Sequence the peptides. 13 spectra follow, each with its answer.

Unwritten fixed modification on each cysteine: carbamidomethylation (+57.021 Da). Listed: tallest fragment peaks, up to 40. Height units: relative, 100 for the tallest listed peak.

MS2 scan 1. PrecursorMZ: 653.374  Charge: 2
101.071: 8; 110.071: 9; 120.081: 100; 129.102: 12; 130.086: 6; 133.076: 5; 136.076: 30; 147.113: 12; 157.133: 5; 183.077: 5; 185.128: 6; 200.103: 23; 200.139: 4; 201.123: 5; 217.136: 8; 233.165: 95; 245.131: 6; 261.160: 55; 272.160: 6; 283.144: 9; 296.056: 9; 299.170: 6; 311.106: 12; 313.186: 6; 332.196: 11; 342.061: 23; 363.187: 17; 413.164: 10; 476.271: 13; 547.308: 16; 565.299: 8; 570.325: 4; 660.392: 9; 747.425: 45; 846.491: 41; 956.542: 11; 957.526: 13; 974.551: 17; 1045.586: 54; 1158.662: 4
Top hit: FLAQVSLALSEK [99%]
Matched intensity: 81% | Species: Danio rerio
Labelled peaks: F immonium at 120.081, a2 at 233.165, b2 at 261.160, y10 at 1045.586, y7 at 747.425, y8 at 846.491, internal-AQ at 200.103, y9 at 974.551, y3 at 363.187, y5 at 547.308, y9-NH3 at 957.526, y4 at 476.271, y1-H2O at 129.102, y1 at 147.113, y9-H2O at 956.542, b3 at 332.196, y6 at 660.392, Q immonium at 101.071, y1-NH3 at 130.086, internal-LA at 185.128, internal-SLA at 272.160, internal-LAQ at 313.186, internal-AQV at 299.170, internal-SL at 201.123, internal-LA-CO at 157.133, y11 at 1158.662

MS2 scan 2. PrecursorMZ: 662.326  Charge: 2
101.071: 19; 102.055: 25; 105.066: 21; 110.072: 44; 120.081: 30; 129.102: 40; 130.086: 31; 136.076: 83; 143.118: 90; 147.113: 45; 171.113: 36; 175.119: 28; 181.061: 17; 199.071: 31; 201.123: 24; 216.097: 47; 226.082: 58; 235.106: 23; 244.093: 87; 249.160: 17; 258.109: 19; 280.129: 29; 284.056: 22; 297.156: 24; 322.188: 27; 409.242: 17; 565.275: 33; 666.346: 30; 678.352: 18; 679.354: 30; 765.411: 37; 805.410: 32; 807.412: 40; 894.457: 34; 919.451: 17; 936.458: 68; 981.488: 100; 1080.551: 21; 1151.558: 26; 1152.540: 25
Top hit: ENVSEVEQYVK [99%]
Matched intensity: 48% | Species: Danio rerio
Labelled peaks: y8 at 981.488, b2 at 244.093, Y immonium at 136.076, b2-H2O at 226.082, a2 at 216.097, y1 at 147.113, y1-H2O at 129.102, y6 at 765.411, y7 at 894.457, y1-NH3 at 130.086, y5 at 666.346, a1 at 102.055, y9 at 1080.551, Q immonium at 101.071, internal-EQ at 258.109, y3 at 409.242

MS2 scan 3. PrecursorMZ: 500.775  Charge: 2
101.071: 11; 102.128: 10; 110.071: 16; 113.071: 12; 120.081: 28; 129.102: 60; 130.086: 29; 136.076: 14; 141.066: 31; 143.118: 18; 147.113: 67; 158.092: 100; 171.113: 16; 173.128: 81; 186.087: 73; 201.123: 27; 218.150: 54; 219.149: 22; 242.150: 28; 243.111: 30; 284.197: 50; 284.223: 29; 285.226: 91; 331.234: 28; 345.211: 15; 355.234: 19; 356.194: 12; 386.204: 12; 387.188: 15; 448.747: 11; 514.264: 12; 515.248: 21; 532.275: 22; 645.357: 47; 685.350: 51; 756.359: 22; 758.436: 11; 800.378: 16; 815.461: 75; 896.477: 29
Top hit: NAGLIQQEK [99%]
Matched intensity: 53% | Species: Danio rerio
Labelled peaks: a2 at 158.092, y7 at 815.461, b2 at 186.087, y1 at 147.113, y1-H2O at 129.102, internal-GLI at 284.197, y5 at 645.357, b3 at 243.111, y1-NH3 at 130.086, internal-AGL at 242.150, y4 at 532.275, y4-NH3 at 515.248, internal-LIQ at 355.234, y3-NH3 at 387.188, b4 at 356.194, y3-H2O at 386.204, y4-H2O at 514.264, y6 at 758.436, Q immonium at 101.071

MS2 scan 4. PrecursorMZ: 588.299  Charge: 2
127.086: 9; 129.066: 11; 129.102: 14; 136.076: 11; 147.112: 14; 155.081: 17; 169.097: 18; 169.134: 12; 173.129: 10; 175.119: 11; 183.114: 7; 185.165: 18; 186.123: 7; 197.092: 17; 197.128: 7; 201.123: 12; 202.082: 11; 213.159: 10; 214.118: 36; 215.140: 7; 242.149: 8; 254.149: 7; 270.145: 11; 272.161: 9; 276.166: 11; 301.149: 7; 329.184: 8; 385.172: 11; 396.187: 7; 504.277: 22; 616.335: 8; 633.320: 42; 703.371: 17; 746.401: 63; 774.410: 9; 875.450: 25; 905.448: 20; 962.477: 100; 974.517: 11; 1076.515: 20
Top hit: VNSELEEVTR [99%]
Matched intensity: 59% | Species: Danio rerio
Labelled peaks: y8 at 962.477, y6 at 746.401, y5 at 633.320, b2 at 214.118, y7 at 875.450, y4 at 504.277, y9 at 1076.515, b2-NH3 at 197.092, internal-VT at 201.123, y1 at 175.119, internal-NS at 202.082, y2 at 276.166, internal-VT-CO at 173.129, a2 at 186.123, internal-VT-H2O at 183.114, b3 at 301.149

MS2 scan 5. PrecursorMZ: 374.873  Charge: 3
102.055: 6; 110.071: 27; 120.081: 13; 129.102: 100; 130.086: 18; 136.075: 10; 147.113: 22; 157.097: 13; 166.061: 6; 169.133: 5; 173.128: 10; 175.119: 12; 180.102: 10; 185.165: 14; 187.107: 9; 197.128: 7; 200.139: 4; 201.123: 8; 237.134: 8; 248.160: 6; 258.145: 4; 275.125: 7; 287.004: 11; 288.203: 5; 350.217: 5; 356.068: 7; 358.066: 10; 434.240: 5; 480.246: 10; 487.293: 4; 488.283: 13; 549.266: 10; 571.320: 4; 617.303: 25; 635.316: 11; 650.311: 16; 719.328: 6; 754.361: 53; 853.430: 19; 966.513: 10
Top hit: GVIVHHGFEK [99%]
Matched intensity: 63%
Labelled peaks: a2 at 129.102, y6 at 754.361, H immonium at 110.071, y5 at 617.303, y1 at 147.113, y7 at 853.430, y1-NH3 at 130.086, F immonium at 120.081, b2 at 157.097, y8 at 966.513, y4 at 480.246, internal-VH at 237.134, internal-HH at 275.125, E immonium at 102.055, internal-IVH at 350.217, y2-H2O at 258.145

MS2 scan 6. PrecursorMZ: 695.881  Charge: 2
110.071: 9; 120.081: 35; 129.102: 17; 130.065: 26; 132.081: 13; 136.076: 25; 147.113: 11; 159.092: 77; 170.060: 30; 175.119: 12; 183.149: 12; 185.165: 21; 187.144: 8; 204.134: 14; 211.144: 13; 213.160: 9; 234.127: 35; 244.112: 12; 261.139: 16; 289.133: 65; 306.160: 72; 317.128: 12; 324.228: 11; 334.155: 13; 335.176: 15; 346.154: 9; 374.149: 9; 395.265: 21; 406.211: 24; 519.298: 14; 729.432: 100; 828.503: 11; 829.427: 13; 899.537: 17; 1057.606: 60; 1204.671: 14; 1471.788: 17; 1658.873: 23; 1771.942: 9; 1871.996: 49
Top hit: WFGTAVPLIAMGK [99%]
Matched intensity: 57% | Species: Danio rerio
Labelled peaks: y7 at 729.432, W immonium at 159.092, a2 at 306.160, y11 at 1057.606, F immonium at 120.081, y4 at 406.211, internal-PLIA at 395.265, y9 at 899.537, y1-H2O at 129.102, y3 at 335.176, y2 at 204.134, y5 at 519.298, y12 at 1204.671, b2 at 334.155, internal-PL at 211.144, internal-PL-CO at 183.149, internal-PLI at 324.228, y8 at 828.503, y1 at 147.113

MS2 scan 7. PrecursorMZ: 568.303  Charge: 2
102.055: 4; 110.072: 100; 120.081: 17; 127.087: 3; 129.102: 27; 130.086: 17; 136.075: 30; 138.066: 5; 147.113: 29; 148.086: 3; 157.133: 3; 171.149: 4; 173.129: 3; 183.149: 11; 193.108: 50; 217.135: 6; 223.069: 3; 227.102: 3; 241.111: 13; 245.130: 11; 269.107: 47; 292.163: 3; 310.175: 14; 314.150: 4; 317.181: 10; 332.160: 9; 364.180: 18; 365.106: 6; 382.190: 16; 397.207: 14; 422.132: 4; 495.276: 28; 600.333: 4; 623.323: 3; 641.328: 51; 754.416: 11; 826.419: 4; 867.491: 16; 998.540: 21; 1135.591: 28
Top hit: HMLLPFSYK [99%]
Matched intensity: 82% | Species: Danio rerio
Labelled peaks: H immonium at 110.072, y5 at 641.328, b2 at 269.107, Y immonium at 136.075, y1 at 147.113, b4 at 495.276, prec at 1135.591, y1-H2O at 129.102, y8 at 998.540, b3-H2O at 364.180, y1-NH3 at 130.086, F immonium at 120.081, y7 at 867.491, b3 at 382.190, y3 at 397.207, y2 at 310.175, a2 at 241.111, y6 at 754.416, internal-ML at 245.130, internal-PFS at 332.160, internal-ML-CO at 217.135, internal-PFS-H2O at 314.150, b7 at 826.419, y5-H2O at 623.323, y2-H2O at 292.163

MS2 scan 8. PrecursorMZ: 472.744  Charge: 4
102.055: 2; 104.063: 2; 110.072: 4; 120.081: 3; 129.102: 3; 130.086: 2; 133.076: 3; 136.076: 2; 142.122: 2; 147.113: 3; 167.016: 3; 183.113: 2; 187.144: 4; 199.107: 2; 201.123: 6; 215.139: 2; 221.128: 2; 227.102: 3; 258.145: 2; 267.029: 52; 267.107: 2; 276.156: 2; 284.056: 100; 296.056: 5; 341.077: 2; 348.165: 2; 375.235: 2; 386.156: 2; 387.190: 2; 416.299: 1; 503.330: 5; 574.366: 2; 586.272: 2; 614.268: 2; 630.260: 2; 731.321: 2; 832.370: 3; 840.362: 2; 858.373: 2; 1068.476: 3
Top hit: EVHEHPEIDLDASLRK [90%]
Matched intensity: 16% | Species: Danio rerio
Labelled peaks: a2 at 201.123, y4 at 503.330, H immonium at 110.072, y1-H2O at 129.102, y1 at 147.113, b9-H2O at 1068.476, y5 at 574.366, b7-H2O at 840.362, b7 at 858.373, y1-NH3 at 130.086, b5-H2O at 614.268, a1 at 102.055, b3-H2O at 348.165, y3 at 416.299

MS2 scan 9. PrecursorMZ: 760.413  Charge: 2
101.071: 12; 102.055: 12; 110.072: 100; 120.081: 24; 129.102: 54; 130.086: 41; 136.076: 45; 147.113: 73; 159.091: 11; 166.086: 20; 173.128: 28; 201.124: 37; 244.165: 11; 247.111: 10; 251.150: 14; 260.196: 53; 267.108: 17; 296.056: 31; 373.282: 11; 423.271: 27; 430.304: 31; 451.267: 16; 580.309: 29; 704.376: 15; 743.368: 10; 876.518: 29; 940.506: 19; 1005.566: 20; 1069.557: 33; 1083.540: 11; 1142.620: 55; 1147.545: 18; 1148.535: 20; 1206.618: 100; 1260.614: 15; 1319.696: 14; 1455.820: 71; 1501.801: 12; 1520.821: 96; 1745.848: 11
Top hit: LSLHEYM[Oxidation]SIGLLK [99%]
Matched intensity: 73% | Species: Danio rerio
Labelled peaks: H immonium at 110.072, y10 at 1206.618, y1 at 147.113, y10-CH4SO at 1142.620, y1-H2O at 129.102, y2 at 260.196, Y immonium at 136.076, y1-NH3 at 130.086, b2 at 201.124, y9 at 1069.557, y4 at 430.304, b5 at 580.309, y8-CH4SO at 876.518, a2 at 173.128, a4 at 423.271, y9-CH4SO at 1005.566, y8 at 940.506, b10 at 1147.545, internal-HE at 267.108, b4 at 451.267, b11 at 1260.614, y11 at 1319.696, internal-LH at 251.150, E immonium at 102.055, b10-CH4SO at 1083.540, y3 at 373.282, b6 at 743.368

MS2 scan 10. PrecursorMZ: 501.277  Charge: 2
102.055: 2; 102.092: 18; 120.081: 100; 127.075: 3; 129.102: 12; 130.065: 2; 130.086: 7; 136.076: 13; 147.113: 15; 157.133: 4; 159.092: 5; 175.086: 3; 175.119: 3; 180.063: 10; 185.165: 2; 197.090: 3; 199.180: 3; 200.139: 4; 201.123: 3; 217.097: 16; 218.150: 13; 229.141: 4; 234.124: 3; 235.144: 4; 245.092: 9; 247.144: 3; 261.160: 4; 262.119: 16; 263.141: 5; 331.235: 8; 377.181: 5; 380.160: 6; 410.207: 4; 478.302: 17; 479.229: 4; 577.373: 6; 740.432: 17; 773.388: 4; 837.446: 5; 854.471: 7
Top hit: FNYVFLAK [99%]
Matched intensity: 74% | Species: Danio rerio
Labelled peaks: F immonium at 120.081, y4 at 478.302, y6 at 740.432, b2 at 262.119, y1 at 147.113, y2 at 218.150, Y immonium at 136.076, y1-H2O at 129.102, b2-NH3 at 245.092, y3 at 331.235, y1-NH3 at 130.086, y7 at 854.471, y5 at 577.373, internal-YV at 263.141, internal-NYV at 377.181, internal-YVF at 410.207, internal-YV-CO at 235.144, internal-FL at 261.160, y2-H2O at 200.139, y2-NH3 at 201.123, a2 at 234.124, internal-VF at 247.144

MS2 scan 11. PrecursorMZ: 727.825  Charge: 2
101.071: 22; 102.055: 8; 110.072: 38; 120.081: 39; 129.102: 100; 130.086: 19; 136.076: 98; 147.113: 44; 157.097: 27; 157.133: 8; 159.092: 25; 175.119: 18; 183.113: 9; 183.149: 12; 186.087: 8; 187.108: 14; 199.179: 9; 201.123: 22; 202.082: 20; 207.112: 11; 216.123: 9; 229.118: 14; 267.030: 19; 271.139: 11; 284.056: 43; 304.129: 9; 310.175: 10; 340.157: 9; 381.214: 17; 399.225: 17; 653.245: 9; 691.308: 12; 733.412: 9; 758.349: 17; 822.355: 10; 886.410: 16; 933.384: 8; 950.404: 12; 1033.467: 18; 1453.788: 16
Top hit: GVNSFQMYM[Oxidation]AYK [90%]; else GVNSFQM[Oxidation]YMAYK [5%]
Same sequence; the site is what is uncertain.
Matched intensity: 59% | Species: Danio rerio
Labelled peaks for the leading candidate: a2 at 129.102, Y immonium at 136.076, y1 at 147.113, F immonium at 120.081, b2 at 157.097, Q immonium at 101.071, internal-NS at 202.082, y1-NH3 at 130.086, y6-CH4SO at 758.349, y3 at 381.214, y7-CH4SO at 886.410, y7 at 950.404, y5 at 691.308, b3 at 271.139, y2 at 310.175, y6 at 822.355, b4-H2O at 340.157, y7-NH3 at 933.384

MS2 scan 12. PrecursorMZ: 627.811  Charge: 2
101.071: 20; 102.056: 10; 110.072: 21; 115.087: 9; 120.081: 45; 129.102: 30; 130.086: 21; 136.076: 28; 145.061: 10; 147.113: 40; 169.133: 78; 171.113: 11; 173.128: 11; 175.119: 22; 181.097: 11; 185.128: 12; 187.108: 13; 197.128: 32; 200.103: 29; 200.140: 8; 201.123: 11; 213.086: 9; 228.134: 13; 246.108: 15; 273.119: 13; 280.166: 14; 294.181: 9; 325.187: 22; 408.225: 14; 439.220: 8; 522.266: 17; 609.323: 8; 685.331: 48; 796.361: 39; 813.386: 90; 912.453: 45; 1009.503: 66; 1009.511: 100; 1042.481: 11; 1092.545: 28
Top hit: SGTPVQYNNFK [99%]
Matched intensity: 72% | Species: Danio rerio
Labelled peaks: y8 at 1009.511, y6 at 813.386, internal-PV-CO at 169.133, y5 at 685.331, y7 at 912.453, F immonium at 120.081, y1 at 147.113, y6-NH3 at 796.361, internal-PV at 197.128, y1-H2O at 129.102, y9-H2O at 1092.545, Y immonium at 136.076, internal-PVQ at 325.187, y1-NH3 at 130.086, Q immonium at 101.071, y4 at 522.266, b3 at 246.108, y3 at 408.225, internal-VQ at 228.134, b2 at 145.061, y2 at 294.181, internal-VQ-CO at 200.140

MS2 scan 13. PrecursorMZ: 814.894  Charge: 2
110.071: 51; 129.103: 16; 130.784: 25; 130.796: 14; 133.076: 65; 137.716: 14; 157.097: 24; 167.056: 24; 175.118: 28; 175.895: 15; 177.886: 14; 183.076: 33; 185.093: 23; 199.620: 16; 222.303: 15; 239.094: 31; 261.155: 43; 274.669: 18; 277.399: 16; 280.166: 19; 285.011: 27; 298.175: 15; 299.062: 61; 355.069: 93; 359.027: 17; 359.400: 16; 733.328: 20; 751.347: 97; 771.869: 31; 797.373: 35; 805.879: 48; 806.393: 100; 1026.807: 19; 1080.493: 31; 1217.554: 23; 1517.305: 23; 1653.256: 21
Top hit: SPLNHTEVHESHNK [90%]
Matched intensity: 43% | Species: Danio rerio
Labelled peaks: prec-NH3²⁺ at 806.393, y6 at 751.347, H immonium at 110.071, prec-H2O²⁺ at 805.879, y2 at 261.155, y9 at 1080.493, a2 at 157.097, b2 at 185.093, y10 at 1217.554, y6-H2O at 733.328, b3-H2O at 280.166, y1-H2O at 129.103, b3 at 298.175

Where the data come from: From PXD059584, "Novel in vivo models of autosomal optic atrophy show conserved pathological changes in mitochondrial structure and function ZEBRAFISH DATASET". Derived from Danio rerio. Proteolytic enzyme: trypsin. Instrument | Q Exactive. Where isotope peaks gave a fragment's charge, it was converted to its singly charged m/z.